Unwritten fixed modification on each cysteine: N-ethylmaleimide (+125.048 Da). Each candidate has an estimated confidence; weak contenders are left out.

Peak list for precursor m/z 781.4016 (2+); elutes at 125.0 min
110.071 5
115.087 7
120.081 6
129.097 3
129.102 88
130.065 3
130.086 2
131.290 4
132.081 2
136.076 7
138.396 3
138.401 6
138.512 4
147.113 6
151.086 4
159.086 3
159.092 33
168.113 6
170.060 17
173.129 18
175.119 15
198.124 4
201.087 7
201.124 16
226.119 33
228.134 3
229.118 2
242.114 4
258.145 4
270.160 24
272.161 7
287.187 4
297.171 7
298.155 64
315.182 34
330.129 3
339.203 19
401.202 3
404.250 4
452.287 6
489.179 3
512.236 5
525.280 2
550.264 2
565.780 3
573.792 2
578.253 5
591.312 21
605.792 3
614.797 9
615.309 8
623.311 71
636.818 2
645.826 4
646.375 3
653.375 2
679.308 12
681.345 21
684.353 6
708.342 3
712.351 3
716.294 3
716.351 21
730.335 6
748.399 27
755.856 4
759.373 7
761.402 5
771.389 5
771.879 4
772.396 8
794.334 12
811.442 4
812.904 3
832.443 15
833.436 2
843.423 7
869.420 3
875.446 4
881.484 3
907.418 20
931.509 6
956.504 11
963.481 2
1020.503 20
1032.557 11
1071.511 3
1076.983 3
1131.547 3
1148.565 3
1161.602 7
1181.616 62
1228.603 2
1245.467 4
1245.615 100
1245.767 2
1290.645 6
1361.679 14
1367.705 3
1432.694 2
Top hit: SIAEETVADLEKEK, probability 99%
Molecular formula: C66H112N16O27 | Calculated mass: 1560.7883 Da | Error: +0.2 ppm | Intensity explained: 24% | Bond coverage: 10 of 13 | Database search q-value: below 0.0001 | Protein: Rho-associated protein kinase (Rok, Q9U779) | Protein's organism: Drosophila melanogaster | Residues the ladder does not order: S1-I2, L10-E11, K12-E13
Marked peaks:
* 129.102 = y1-H2O
* 130.086 = y1-NH3
* 147.113 = y1
* 173.129 = a2
* 201.124 = b2
* 258.145 = y2-H2O
* 272.161 = b3
* 401.202 = b4
* 404.250 = y3
* 512.236 = b5-H2O
* 636.818 = y11-H2O^2
* 645.826 = y11^2
* 646.375 = y5
* 681.345 = y12^2
* 708.342 = b13^2
* 712.351 = b7-H2O
* 761.402 = y6
* 772.396 = parent-H2O^2
* 832.443 = y7
* 931.509 = y8
* 1032.557 = y9
* 1161.602 = y10
* 1290.645 = y11
* 1361.679 = y12
Further peaks fit a co-eluting peptide: KWPQLIDEM[+15.9949]VER/2 at m/z 780.40, with y1 175.119, b2 315.182, y4 550.264, b5 653.375, y5 679.308, y6 794.334, b7 881.484, y7 907.418, y8 1020.503, y9 1148.565, y10 1245.615

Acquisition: The sample was taken from Drosophila melanogaster. Peptides were produced with trypsin as the protease. The fragmentation method was HCD, and the measurements were made on Q Exactive Plus.